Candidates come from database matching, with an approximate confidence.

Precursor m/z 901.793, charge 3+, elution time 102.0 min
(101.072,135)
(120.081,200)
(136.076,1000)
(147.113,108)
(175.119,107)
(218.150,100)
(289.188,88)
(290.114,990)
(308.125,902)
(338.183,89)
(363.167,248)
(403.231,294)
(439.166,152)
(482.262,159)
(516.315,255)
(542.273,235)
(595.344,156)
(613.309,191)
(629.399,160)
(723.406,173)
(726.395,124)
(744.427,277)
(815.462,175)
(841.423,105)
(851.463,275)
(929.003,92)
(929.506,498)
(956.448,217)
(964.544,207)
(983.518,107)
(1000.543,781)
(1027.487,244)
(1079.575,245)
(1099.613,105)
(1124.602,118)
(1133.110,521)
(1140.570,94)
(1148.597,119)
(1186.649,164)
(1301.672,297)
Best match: GSYMPPSTVLQQIDSVANADIINAAK
Probability: 99%
Modified residues: none; Chemical formula: C117H191N31O40S; Share of listed intensity explained: 72%; Backbone bonds with an ion: 15 of 25; Measured neutral mass: 2702.357 Da
Fragment annotation:
101.072 → Imm-Q
136.076 → Imm-Y
147.113 → y1+
218.150 → y2+
289.188 → y3+
290.114 → b3-H2O+
308.125 → b3+
403.231 → y4+
439.166 → b4+
482.262 → int PPSTV
516.315 → y5+
595.344 → int PPSTVL
629.399 → y6+
744.427 → y7+
815.462 → y8+
929.506 → y9+
983.518 → y10-NH3+
1000.543 → y10+
1099.613 → y11+
1124.602 → y22-NH3++
1133.110 → y22++
1186.649 → y12+
1301.672 → y13+

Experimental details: In terms of species, the sample is from Homo sapiens. Recorded for this sample: material: kidney tissue; method: LC-MS/MS, Q Exactive HF. Fragmentation | HCD.